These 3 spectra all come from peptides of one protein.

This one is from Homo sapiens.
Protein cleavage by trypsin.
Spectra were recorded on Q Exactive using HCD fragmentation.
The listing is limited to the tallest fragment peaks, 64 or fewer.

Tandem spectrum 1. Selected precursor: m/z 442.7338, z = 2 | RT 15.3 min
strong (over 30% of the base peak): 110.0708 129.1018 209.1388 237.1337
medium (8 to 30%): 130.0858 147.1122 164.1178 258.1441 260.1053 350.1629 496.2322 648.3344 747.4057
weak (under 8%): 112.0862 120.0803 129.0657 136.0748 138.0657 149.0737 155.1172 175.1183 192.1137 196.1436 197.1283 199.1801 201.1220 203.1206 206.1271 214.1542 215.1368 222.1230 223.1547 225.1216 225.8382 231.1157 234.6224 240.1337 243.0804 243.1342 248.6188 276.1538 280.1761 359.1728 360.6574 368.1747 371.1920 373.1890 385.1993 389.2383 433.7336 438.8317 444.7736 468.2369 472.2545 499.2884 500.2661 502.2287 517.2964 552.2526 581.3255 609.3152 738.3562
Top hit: HVMQLEK, probability 99%
Annotated peaks:
* 147.1122 = y1
* 276.1538 = y2
* 389.2383 = y3
* 517.2964 = y4
* 648.3344 = y5
* 747.4057 = y6
* 237.1337 = b2
* 368.1747 = b3
* 496.2322 = b4
* 248.6188 = b4 2+
* 609.3152 = b5
* 738.3562 = b6
* 129.1018 = y1-H2O
* 130.0858 = y1-NH3
* 258.1441 = y2-H2O
* 499.2884 = y4-H2O
* 500.2661 = y4-NH3
* 350.1629 = b3-H2O
* 209.1388 = a2
* 468.2369 = a4
* 433.7336 = precursor-H2O 2+
* 203.1206 = VM-CO internal
* 215.1368 = LE-CO internal
* 225.1216 = LE-H2O internal
* 231.1157 = VM internal
* 243.1342 = LE internal
* 260.1053 = MQ internal
* 359.1728 = VMQ internal
* 371.1920 = QLE internal
* 373.1890 = MQL internal
* 472.2545 = VMQL internal
* 502.2287 = MQLE internal
* 110.0708 = Imm-H

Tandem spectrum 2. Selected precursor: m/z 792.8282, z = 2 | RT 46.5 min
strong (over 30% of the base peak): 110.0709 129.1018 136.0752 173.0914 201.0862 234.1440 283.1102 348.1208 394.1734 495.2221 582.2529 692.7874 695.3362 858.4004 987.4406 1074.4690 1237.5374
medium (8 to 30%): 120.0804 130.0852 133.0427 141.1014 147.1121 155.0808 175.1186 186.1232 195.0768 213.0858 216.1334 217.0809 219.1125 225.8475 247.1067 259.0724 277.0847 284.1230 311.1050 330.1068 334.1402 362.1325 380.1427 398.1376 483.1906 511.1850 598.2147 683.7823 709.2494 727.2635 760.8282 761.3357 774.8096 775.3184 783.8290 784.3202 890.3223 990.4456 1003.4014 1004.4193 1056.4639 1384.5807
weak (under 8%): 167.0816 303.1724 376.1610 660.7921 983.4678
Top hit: AEM(+15.99)YSEYLSTC(+57.02)SK, probability 99%
Annotated peaks:
* 147.1121 = y1
* 234.1440 = y2
* 394.1734 = y3
* 495.2221 = y4
* 582.2529 = y5
* 695.3362 = y6
* 858.4004 = y7
* 987.4406 = y8
* 1074.4690 = y9
* 1237.5374 = y10
* 1384.5807 = y11
* 692.7874 = y11 2+
* 201.0862 = b2
* 348.1208 = b3
* 511.1850 = b4
* 598.2147 = b5
* 727.2635 = b6
* 890.3223 = b7
* 1003.4014 = b8
* 129.1018 = y1-H2O
* 130.0852 = y1-NH3
* 216.1334 = y2-H2O
* 376.1610 = y3-H2O
* 1056.4639 = y9-H2O
* 660.7921 = y11-CH4SO 2+
* 683.7823 = y11-H2O 2+
* 284.1230 = b3-CH4SO
* 330.1068 = b3-H2O
* 709.2494 = b6-H2O
* 173.0914 = a2
* 483.1906 = a4
* 760.8282 = precursor-CH4SO 2+
* 783.8290 = precursor-H2O 2+
* 784.3202 = precursor-NH3 2+
* 217.0809 = SE internal
* 259.0724 = EM(+15.99)-H2O internal
* 277.0847 = EM(+15.99) internal
* 283.1102 = M(+15.99)Y-CO internal
* 311.1050 = M(+15.99)Y internal
* 362.1325 = YSE-H2O internal
* 380.1427 = YSE internal
* 398.1376 = M(+15.99)YS internal
* 133.0427 = Imm-C(cam)
* 136.0752 = Imm-Y
* 761.3357 = precursor-CH4SO 2+ M+1

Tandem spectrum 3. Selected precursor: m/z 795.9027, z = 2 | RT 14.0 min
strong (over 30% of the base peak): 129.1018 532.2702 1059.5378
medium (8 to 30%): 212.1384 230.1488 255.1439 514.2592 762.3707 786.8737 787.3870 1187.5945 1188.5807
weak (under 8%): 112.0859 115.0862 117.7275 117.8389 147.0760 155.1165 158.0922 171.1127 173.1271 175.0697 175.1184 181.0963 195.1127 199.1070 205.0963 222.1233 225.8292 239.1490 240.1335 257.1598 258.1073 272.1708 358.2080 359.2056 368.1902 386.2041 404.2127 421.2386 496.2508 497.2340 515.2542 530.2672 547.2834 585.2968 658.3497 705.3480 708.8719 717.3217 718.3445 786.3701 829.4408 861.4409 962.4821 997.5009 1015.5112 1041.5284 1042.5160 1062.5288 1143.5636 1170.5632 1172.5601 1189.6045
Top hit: SSTKQPTVGGTSSTPR, probability 99%
Annotated peaks:
* 175.1184 = y1
* 272.1708 = y2
* 547.2834 = y5
* 705.3480 = y7
* 762.3707 = y8
* 861.4409 = y9
* 962.4821 = y10
* 1059.5378 = y11
* 530.2672 = y11 2+
* 1187.5945 = y12
* 658.3497 = y13 2+
* 708.8719 = y14 2+
* 175.0697 = b2
* 404.2127 = b4
* 532.2702 = b5
* 829.4408 = b8
* 158.0922 = y1-NH3
* 255.1439 = y2-NH3
* 1041.5284 = y11-H2O
* 1042.5160 = y11-NH3
* 1170.5632 = y12-NH3
* 585.2968 = y12-H2O 2+
* 258.1073 = b3-H2O
* 386.2041 = b4-H2O
* 514.2592 = b5-H2O
* 147.0760 = a2
* 787.3870 = precursor-NH3 2+
* 171.1127 = PT-CO internal
* 181.0963 = PT-H2O internal
* 199.1070 = PT internal
* 212.1384 = TK-H2O internal
* 230.1488 = TK internal
* 257.1598 = KQ internal
* 358.2080 = TKQ internal
* 112.0859 = Imm-R-NH3

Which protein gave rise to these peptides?
AT-rich interactive domain-containing protein 2 (ARID2, Q68CP9).